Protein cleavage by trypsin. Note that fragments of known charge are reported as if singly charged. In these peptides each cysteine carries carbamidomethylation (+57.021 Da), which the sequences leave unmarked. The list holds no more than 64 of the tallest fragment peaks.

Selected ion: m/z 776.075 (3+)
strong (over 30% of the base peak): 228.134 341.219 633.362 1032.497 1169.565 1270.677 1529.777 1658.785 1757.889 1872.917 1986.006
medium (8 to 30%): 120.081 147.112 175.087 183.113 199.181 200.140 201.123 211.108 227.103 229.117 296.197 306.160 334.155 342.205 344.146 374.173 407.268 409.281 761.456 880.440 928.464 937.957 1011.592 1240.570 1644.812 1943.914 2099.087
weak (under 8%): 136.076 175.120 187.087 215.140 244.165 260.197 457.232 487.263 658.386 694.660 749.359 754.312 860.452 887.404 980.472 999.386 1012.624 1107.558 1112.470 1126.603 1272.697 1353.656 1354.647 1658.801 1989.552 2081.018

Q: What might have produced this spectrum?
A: LNLIDLDMQGSDHLKPEFLK
Estimated confidence: 99%
Lower-ranked matches: none close

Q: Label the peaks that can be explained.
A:
- b2, 228.134
- y16, 1872.917
- y5, 633.362
- y17, 1986.006
- b3, 341.219
- y13, 1529.777
- y11, 1270.677
- y15, 1757.889
- y14, 1644.812
- y18, 2099.087
- y6, 761.456
- immonium F, 120.081
- a2, 200.140
- int(DLD), 344.146
- b2-NH3, 211.108
- int(PE), 227.103
- y8, 1011.592
- int(ID-CO), 201.123
- int(ID), 229.117
- y3, 407.268
- int(PEF), 374.173
- y1, 147.112
- int(LID), 342.205
- y2, 260.197
- int(IDLD), 457.232

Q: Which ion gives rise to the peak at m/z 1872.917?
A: Ion: y16. m/z: 1872.917. Corresponds to the last 16 residues (DLDMQGSDHLKPEFLK), charge 1+.